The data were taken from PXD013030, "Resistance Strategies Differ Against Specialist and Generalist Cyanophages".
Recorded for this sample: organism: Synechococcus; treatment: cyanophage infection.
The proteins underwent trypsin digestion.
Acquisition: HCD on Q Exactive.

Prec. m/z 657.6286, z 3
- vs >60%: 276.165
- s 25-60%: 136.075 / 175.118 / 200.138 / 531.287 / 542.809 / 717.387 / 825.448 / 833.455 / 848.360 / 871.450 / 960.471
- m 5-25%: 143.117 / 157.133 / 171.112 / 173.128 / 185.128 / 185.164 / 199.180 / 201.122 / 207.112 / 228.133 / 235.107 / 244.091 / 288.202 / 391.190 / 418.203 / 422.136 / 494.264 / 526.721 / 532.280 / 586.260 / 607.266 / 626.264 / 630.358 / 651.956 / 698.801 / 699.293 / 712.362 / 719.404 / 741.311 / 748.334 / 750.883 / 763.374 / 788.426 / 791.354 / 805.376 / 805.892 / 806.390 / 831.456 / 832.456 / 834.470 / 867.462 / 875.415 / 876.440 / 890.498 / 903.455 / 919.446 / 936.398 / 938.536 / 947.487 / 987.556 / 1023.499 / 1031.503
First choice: VDFNVPLNDAGAITDDTR with a calcium ion in place of two protons (+37.947 Da) (unlocalised) [90%]
Observed mass: 1969.864 Da
Fragment assignments: 175.118 y1+, 276.165 y2+, 391.190 y3+, 586.260 y16+++, 607.266 y5+, 651.956 precursor-NH3+++, 698.801 y13++, 748.334 y14++, 919.446 y9+, 936.398 y17++